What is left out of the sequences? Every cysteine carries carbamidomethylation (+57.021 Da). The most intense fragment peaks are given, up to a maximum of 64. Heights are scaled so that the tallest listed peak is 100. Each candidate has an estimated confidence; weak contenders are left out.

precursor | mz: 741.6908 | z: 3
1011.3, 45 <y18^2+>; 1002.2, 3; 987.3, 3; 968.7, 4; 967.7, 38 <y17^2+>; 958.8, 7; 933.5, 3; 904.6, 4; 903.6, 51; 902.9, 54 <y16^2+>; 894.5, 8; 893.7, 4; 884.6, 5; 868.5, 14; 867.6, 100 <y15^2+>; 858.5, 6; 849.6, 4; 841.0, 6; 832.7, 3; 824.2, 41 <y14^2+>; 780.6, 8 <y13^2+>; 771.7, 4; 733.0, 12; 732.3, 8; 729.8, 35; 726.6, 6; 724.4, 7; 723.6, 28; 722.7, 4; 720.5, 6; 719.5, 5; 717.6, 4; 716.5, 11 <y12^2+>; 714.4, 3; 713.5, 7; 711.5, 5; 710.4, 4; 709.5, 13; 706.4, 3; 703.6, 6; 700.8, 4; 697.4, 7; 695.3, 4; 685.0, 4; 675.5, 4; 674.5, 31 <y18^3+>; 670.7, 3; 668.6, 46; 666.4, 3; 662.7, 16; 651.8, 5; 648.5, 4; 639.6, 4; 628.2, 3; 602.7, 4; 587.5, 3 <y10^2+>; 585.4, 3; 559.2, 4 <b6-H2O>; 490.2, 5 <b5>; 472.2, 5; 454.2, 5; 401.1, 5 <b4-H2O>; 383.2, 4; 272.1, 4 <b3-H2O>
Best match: DSSEASSQEEDVLQHAIIHK 0.90
Modifications: none | Calculated mass: 2222.0451 Da | Bonds covered: 8 of 19 | Precursor neutral mass: 2222.051 Da

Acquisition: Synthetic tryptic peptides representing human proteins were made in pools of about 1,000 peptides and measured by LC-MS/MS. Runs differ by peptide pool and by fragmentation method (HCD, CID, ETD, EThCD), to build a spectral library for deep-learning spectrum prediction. Spectra were acquired by CID fragmentation; the instrument was Orbitrap Fusion ETD. Fragment m/z values are accurate only to about 0.5. The sample consists of synthetic peptides.